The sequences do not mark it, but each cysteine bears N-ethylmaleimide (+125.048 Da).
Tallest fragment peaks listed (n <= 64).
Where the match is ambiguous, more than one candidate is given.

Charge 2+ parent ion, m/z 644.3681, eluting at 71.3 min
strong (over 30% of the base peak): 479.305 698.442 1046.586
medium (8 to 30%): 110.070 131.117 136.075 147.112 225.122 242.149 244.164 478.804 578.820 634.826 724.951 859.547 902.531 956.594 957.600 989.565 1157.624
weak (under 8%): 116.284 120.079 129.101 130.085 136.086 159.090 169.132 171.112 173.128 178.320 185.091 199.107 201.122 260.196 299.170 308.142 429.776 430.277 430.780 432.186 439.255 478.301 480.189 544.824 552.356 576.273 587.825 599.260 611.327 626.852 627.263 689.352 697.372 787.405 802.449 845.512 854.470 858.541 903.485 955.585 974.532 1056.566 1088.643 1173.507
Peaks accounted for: {"y1 +K": 147.11, "y2 +I": 260.20, "y6": 698.44, "y7 +F": 845.51, "y8 +G": 902.53, "y9 +S": 989.57, "y10 +G": 1046.59, "y11²⁺ +Q": 587.83, "b2 +IQ": 242.15, "b3 +G": 299.17, "y1-H2O": 129.10, "y1-NH3": 130.09, "y11-NH3": 1157.62, "y11-H2O²⁺": 578.82, "b2-NH3": 225.12, "PELV internal": 439.26, "imm. F": 120.08}
Putative IDs:
1. IQGSGFPELVIK [firm]
PTMs: none; Calculated monoisotopic mass: 1286.7234 Da; Precursor error: -1.4 ppm; Intensity explained: 44%; Order taken from the database: P7-V10

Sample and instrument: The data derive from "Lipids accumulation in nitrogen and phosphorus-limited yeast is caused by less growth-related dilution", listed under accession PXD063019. Species in the dataset: Yarrowia lipolytica and Rhodotorula toruloides. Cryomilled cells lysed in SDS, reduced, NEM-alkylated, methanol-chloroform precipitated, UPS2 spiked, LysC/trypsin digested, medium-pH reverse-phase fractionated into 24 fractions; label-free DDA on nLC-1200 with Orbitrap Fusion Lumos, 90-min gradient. Conditions of this sample: strain: IFO0880; material: cells; method: label-free data-dependent acquisition, Orbitrap Fusion Lumos. The protease used was trypsin. Peptides were fragmented with HCD.